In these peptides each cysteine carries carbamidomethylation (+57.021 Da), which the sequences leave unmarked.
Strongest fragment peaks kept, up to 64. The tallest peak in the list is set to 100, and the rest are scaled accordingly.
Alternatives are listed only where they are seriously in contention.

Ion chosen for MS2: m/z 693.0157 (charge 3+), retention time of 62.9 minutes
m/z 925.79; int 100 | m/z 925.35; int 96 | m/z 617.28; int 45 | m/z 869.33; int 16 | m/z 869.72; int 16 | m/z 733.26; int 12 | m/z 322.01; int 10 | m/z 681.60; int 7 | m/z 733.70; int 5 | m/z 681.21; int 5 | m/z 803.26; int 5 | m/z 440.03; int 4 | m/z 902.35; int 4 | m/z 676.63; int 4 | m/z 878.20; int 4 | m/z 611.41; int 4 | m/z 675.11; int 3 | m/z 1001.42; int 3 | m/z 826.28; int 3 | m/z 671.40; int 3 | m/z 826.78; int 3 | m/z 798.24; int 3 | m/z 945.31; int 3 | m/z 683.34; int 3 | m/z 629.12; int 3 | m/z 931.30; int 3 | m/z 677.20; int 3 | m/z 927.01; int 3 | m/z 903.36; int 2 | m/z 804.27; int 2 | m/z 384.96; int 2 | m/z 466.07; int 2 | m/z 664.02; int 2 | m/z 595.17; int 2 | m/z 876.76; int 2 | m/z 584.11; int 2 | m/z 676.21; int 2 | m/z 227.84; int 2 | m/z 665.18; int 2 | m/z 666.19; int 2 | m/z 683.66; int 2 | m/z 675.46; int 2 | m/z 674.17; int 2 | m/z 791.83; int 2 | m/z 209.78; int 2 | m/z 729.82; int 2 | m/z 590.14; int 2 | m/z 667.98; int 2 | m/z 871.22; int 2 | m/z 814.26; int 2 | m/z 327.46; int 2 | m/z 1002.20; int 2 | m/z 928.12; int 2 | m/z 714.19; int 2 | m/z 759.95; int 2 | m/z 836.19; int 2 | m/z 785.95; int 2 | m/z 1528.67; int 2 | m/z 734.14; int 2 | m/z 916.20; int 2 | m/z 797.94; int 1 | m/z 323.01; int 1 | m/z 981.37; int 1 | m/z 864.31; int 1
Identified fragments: 322.01 is y2+; 677.20 is y11++; 733.26 is y12++; 798.24 is y13++; 826.28 is y14++; 925.79 is y16++; 617.28 is y16+++; 869.33 is b16-H2O++
Best candidate: QVPTGEIRPVEGTEFDFR, probability 99%
PTMs: none
Calculated monoisotopic mass: 2076.0276 Da
Explained intensity: 44%
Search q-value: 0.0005
Measured neutral mass: 2076.025 Da
Residues whose order the peaks leave open: Q1-V2, P3-T4, R8-D16, F17-R18

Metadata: Derived from Rhizobium cf. leguminosarum. Conditions of this sample: material: whole cell lysate; treatment: sulfoquinovose. The digest was prepared with trypsin. The measurements used LTQ Orbitrap Elite as the mass spectrometer and CID for fragmentation. Fragments were measured at unit resolution, so match them within 0.5 m/z.